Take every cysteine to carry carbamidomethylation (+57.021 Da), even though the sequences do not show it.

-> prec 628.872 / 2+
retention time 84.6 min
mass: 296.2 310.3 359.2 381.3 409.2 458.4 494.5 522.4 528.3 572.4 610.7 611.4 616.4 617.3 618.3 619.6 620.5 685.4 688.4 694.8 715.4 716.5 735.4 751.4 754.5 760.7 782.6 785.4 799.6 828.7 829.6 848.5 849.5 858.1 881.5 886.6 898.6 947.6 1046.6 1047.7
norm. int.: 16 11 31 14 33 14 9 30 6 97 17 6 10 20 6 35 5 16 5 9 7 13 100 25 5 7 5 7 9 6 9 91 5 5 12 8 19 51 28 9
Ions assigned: b3 310.3, y3 359.2, a4 381.3, b4 409.2, y4 458.4, b5 522.4, y5 572.4, prec-H2O²⁺ 619.6, b6 685.4, y6 735.4, b7-NH3 782.6, b7 799.6, y7 848.5, y7+i 849.5, b8-NH3 881.5, b8 898.6, y8 947.6, y9 1046.6, y9+i 1047.7
Leading candidate: LPVVLYNVPSR, 99%
Molecular formula: C59H97N15O15
Explained intensity: 75%
Bond coverage: 7 of 10
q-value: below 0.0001
Protein: 4-hydroxy-tetrahydrodipicolinate synthase (dapA, A6QGU6)
Protein positions: 130-140
Species: Staphylococcus aureus

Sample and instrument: The biological material was derived from Staphylococcus aureus subsp. aureus str. Newman. The proteins underwent trypsin digestion. Fragmentation: CID. Low-resolution MS/MS; allow 0.5 m/z on fragment masses.